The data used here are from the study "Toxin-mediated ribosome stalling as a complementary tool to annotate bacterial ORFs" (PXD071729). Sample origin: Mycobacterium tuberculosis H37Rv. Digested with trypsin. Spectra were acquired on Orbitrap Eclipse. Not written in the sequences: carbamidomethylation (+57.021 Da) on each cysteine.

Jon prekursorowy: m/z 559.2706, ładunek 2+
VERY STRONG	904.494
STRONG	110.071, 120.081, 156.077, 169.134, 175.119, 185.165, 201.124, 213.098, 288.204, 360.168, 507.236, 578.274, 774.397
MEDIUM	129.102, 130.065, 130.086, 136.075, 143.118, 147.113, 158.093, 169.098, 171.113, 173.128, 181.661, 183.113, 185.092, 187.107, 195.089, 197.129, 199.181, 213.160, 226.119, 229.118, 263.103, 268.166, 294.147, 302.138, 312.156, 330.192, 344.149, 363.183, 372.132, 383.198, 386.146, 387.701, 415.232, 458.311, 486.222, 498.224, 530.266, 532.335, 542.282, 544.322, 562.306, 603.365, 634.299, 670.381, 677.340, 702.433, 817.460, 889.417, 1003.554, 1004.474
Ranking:
  IDDPVAFFGH	high, 99%
Modified residues: none
Molecular formula: C53H72N12O15
Theoretical neutral mass: 1116.5240 Da
Share of listed intensity explained: 40%
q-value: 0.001
Taxon: Mycobacterium tuberculosis
Measured neutral mass: 1116.527 Da
Residues whose order the peaks leave open: I1-D2
Peak annotations: y5 = 578.274, y1 = 156.077, y7 = 774.397, y3 = 360.168, F immonium = 120.081, y4 = 507.236, a2 = 201.124, y2 = 213.098, H immonium = 110.071, b2 = 229.118, y6 = 677.340, y7^2+ = 387.701, internal-PVA = 268.166, y8 = 889.417, internal-DPV = 312.156, b3 = 344.149, internal-PVAFF = 562.306, internal-PVAF = 415.232, y2-18 = 195.089